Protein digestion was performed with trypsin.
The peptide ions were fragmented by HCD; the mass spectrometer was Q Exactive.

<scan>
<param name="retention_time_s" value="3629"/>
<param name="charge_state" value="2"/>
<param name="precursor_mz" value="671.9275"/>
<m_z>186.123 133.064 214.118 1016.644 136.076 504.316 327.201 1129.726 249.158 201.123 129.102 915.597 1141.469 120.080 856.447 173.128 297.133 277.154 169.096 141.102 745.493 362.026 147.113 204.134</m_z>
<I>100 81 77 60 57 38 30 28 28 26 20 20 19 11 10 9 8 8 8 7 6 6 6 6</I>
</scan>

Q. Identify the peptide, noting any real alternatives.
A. NVITGLIKPLFK - confident, 99%

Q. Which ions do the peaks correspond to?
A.
  120.08 imm(F)
  129.10 y1-H2O
  147.11 y1
  186.12 a2
  214.12 b2
  277.15 y2-NH3
  327.20 b3
  504.32 y4
  745.49 y6
  915.60 y8
  1016.64 y9
  1129.73 y10

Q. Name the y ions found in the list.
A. y1, y4, y6, y8, y9 and y10.

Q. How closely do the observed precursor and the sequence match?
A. Error in ppm: +1.5 (calculated m/z 671.9265).

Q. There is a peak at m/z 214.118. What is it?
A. m/z 214.118 is identified as b2, representing the first 2 residues (NV), charge 1+.

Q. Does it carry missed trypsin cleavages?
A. None.